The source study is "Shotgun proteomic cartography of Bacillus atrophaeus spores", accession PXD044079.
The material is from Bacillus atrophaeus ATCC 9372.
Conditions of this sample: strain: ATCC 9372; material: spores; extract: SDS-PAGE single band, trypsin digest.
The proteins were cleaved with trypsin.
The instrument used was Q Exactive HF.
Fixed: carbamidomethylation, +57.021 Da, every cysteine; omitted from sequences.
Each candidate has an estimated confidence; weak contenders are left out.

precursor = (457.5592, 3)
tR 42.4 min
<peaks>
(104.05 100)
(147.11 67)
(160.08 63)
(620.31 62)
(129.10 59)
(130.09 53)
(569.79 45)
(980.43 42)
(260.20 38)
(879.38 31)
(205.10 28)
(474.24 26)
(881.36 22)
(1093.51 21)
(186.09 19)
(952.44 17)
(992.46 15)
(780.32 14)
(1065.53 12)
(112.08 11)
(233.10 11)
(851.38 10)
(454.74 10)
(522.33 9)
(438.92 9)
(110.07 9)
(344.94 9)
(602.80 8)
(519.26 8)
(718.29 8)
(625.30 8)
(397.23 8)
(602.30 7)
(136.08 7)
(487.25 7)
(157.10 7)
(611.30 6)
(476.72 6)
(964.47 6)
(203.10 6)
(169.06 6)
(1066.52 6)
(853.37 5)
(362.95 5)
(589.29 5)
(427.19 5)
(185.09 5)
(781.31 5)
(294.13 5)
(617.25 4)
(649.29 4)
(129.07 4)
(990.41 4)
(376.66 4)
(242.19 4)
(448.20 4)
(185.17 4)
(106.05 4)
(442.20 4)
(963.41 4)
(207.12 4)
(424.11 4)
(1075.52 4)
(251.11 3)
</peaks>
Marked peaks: 147.11 y_1; 260.20 y_2; 522.33 y_4; 397.23 y_6^2; 454.74 y_7^2; 519.26 y_8^2; 569.79 y_9^2; 620.31 y_10^2; 233.10 b_2; 129.10 y_1-18; 130.09 y_1-17; 242.19 y_2-18; 611.30 y_10-18^2; 205.10 a_2; 185.09 int TT-18; 203.10 int TT; 104.05 imm(M); 136.08 imm(Y)
Best hit: MTTEDRDYVIK
Match confidence: 99%
Lower-ranked matches: none in contention
Monoisotopic mass: 1369.6548 Da; Precursor error: +0.7 ppm; Cleavages seen: 8 of 10; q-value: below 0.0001; Residues whose order the peaks leave open: R6-D7, Y8-V9